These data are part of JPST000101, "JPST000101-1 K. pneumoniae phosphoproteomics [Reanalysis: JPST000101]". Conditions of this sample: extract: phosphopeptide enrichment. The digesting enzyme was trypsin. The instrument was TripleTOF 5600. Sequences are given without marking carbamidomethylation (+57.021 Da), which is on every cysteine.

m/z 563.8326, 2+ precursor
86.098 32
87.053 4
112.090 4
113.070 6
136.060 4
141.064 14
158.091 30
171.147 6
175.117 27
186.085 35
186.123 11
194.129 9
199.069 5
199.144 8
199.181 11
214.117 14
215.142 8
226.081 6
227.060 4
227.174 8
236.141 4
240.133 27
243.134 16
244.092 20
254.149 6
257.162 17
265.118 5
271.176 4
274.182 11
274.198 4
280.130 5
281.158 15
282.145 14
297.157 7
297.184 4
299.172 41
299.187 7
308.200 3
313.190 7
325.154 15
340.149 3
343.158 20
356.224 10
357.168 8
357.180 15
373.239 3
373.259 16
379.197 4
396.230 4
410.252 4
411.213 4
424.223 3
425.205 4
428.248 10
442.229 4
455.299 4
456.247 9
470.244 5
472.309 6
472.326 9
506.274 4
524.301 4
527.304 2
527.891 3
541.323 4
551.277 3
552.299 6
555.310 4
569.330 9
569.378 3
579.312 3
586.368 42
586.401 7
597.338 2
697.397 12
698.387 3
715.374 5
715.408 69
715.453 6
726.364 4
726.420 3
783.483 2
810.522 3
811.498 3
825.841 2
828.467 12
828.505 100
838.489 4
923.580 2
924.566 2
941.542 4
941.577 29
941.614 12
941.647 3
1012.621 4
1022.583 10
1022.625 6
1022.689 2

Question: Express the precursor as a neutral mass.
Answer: With 1.00728 as the proton mass, (m/z − 1.00728) × 2 = 1125.651 Da.

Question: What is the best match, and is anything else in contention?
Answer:
1. NALLENVVVR: secure

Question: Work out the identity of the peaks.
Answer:
86.098  Imm-L/I
158.091  a2
171.147  int VV-CO
175.117  y1
186.085  b2
186.123  int NV-CO
199.144  int VV
199.181  int LL-CO
214.117  int NV
226.081  int EN-H2O
227.174  int LL
243.134  int LE
244.092  int EN
257.162  y2-NH3
271.176  a3
274.182  y2
281.158  b3-H2O
282.145  b3-NH3
299.172  b3
313.190  int NVV
356.224  y3-NH3
357.180  int LEN
373.259  y3
442.229  int ENVV
455.299  y4-NH3
456.247  int LENV
472.326  y4
555.310  prec-NH3^2
569.330  y5-NH3
586.368  y5
697.397  y6-H2O
698.387  y6-NH3
715.408  y6
828.505  y7
923.580  y8-H2O
924.566  y8-NH3
941.577  y8
1012.621  y9

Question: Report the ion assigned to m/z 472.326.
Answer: The peak at m/z 472.326 comes from y4, that is, the last 4 residues (VVVR), charge 1+.

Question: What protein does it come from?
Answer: Phosphoenolpyruvate carboxykinase (ATP) (pckA_2, A0A377W428), residues 307 to 316 (not unique: other genes encoding it, 5).

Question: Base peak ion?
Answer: The ion at m/z 828.505 is y7, corresponding to the last 7 residues (LENVVVR), charge 1+.